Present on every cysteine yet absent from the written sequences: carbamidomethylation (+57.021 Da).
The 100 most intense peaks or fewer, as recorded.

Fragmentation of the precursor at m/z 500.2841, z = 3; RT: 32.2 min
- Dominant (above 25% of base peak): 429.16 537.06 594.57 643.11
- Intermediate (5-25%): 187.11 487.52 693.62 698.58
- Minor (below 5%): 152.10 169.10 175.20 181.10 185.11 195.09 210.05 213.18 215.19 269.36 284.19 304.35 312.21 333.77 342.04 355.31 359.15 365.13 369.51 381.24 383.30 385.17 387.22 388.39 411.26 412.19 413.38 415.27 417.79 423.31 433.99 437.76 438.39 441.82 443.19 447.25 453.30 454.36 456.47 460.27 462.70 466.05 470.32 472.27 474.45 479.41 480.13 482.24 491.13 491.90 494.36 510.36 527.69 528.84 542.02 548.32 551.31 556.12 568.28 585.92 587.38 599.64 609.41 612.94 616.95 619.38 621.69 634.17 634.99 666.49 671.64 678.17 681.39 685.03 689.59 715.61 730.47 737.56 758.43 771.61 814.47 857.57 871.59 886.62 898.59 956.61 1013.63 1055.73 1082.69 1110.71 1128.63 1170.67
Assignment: LTPDVVVRAPFER [0.99]
Modified residues: none; Theoretical neutral mass: 1497.8304 Da; Explained intensity: 78%; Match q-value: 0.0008; Observed mass: 1497.830 Da
Peak identities:
437.76  y7(2+)
487.52  y8(2+)
537.06  y9(2+)
594.57  y10(2+)
643.11  y11(2+)
429.16  y11(3+)
693.62  y12(2+)
215.19  b2
187.11  a2

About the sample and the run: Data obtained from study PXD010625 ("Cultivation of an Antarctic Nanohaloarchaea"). Enzymatic digestion was performed using trypsin. Acquired on Orbitrap Fusion Lumos. Fragments were measured at unit resolution, so match them within 0.5 m/z.